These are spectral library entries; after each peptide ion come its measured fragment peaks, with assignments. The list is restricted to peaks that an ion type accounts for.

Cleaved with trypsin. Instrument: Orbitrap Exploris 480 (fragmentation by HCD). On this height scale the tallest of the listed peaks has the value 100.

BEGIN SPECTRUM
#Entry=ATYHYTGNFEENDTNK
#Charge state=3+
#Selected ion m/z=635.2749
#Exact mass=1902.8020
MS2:
110.071(71.0) "H immonium"
120.081(100.0) "F immonium"
129.102(78.7) "y1-H2O"
130.086(26.9) "y1-NH3"
136.076(43.8) "Y immonium"
147.113(62.5) "y1"
261.156(11.6) "y2"
301.130(15.5) "internal YH"
362.204(13.3) "y3"
473.214(13.3) "b4"
591.273(18.5) "y5"
702.306(10.6) "y6-H2O"
720.316(39.3) "y6"
737.325(9.8) "b6"
794.345(10.0) "b7"
831.346(11.2) "y7-H2O"
849.358(22.5) "y7"
908.389(29.0) "b8"
END SPECTRUM
Match probability: 99%

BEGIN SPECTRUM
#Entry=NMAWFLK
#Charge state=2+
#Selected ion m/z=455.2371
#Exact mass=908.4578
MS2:
120.081(19.7) "F immonium"
129.102(44.4) "y1-H2O"
130.086(35.0) "y1-NH3"
147.113(64.3) "y1"
159.092(28.4) "W immonium"
218.096(66.9) "a2"
229.064(22.5) "b2-NH3"
230.129(9.8) "internal AW-CO"
242.187(9.4) "y2-H2O"
246.091(27.5) "b2"
258.124(73.7) "internal AW"
260.197(70.0) "y2"
306.160(16.6) "internal WF-CO"
317.128(13.0) "b3"
334.155(27.4) "internal WF"
389.164(7.7) "internal MAW"
405.192(53.1) "internal AWF"
407.265(63.8) "y3"
593.344(72.7) "y4"
664.381(100.0) "y5"
795.422(12.5) "y6"
END SPECTRUM
Match probability: 99%

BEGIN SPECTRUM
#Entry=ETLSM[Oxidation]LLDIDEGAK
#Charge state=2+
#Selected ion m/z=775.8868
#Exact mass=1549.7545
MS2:
129.102(32.5) "y1-H2O"
130.086(14.6) "y1-NH3"
147.113(28.1) "y1"
187.144(14.0) "internal TL-CO"
201.123(100.0) "y2-NH3"
213.087(25.7) "b2-H2O"
215.139(17.5) "internal TL"
229.119(70.1) "internal LD"
231.098(16.7) "b2"
235.075(11.8) "internal SM[Oxidation]"
258.145(15.8) "y3-NH3"
275.172(14.8) "y3"
326.171(14.9) "b3-H2O"
342.203(13.7) "internal LLD"
404.214(18.6) "y4"
519.242(21.0) "y5"
632.326(19.3) "y6"
747.351(42.3) "y7"
860.436(45.8) "y8"
973.520(40.8) "y9"
1143.590(18.3) "y11-CH4SO"
END SPECTRUM
Match probability: 99%